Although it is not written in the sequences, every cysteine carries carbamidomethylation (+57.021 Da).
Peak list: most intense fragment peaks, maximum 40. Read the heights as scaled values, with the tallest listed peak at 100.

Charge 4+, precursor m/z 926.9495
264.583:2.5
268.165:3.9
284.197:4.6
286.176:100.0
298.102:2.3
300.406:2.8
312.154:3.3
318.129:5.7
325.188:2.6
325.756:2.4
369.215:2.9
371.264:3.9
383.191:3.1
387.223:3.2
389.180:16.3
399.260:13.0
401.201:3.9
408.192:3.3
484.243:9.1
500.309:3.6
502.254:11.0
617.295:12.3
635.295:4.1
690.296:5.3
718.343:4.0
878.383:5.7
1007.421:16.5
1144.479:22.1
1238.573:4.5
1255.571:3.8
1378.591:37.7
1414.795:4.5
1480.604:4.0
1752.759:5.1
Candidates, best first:
* TLALTDTPYQIDIHAGGADLLFPHHENEACQTR - 0.90
PTMs: only the fixed ones
Monoisotopic mass: 3703.7689 Da
Mass error: -0.0 ppm
Explained intensity: 75%
Order taken from the database: T1-A3, D6-F22, P23-H24, N27-E28, A29-R33
Explained peaks:
268.165  b3-H2O
286.176  b3
318.129  int(TDT)
371.264  a4
389.180  int(PYQ)
399.260  b4
401.201  int(ALTD)
500.309  b5
617.295  int(PYQID)
635.295  y5
878.383  y7
1007.421  y8
1144.479  y9
1378.591  y11

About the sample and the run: The digesting enzyme was trypsin.